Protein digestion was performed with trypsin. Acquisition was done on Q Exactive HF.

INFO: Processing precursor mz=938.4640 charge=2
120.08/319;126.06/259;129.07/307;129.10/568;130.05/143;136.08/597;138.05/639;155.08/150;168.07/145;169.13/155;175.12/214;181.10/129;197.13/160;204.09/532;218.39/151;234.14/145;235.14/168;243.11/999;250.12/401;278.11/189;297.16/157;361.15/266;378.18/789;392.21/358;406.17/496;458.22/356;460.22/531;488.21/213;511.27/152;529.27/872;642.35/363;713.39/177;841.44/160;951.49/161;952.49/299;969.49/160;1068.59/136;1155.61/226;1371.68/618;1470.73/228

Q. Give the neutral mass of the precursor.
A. 1874.913 Da, obtained as 2 × (m/z − 1.00728).

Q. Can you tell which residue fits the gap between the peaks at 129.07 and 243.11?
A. The gap is 114.04, which matches asparagine (N), residue mass 114.04.

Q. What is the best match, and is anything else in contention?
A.
1. GANYVSESVQQALHGTSK (prob. 99%)

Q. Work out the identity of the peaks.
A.
b3 243.11
y5 529.27
a4 378.18
y13 1371.68
immonium Y 136.08
y1-H2O 129.10
b4 406.17
int NY-CO 250.12
y6 642.35
y4 392.21
b2 129.07
y9-NH3 952.49
y14 1470.73
y11 1155.61
b5-NH3 488.21
int NY 278.11
y7 713.39
y9-H2O 951.49
y9 969.49
y8 841.44
y5-H2O 511.27
y2 234.14
y10 1068.59